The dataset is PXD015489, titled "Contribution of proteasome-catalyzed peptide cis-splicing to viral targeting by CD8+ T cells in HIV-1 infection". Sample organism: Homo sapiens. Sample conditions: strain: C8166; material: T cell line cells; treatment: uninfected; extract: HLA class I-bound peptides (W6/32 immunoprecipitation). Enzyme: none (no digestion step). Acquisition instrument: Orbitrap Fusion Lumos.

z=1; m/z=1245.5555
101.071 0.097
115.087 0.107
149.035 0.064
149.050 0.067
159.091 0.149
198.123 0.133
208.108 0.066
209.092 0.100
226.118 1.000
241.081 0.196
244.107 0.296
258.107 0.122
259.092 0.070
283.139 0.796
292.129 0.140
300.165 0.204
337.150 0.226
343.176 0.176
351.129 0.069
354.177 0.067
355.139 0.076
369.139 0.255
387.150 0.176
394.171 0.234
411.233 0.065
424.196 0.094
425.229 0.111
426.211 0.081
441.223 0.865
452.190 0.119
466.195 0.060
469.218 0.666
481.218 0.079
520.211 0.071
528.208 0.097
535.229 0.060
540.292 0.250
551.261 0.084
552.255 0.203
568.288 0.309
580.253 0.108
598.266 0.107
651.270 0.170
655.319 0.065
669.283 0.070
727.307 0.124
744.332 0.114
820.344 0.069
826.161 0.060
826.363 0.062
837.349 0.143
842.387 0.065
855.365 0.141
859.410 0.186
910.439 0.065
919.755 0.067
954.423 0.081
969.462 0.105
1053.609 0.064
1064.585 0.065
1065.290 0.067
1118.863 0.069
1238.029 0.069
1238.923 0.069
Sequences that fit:
1) EEQPQGWVSW: 0.99
Monoisotopic mass: 1244.5462 Da | Explained intensity: 15% | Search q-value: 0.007 | Species: Homo sapiens
Identified fragments:
101.071	Imm-Q
159.091	Imm-W
259.092	b2
292.129	y2
387.150	b3
651.270	b6-H2O
669.283	b6
837.349	b7-H2O
842.387	y7-NH3
855.365	b7
859.410	y7
954.423	b8
969.462	y8-H2O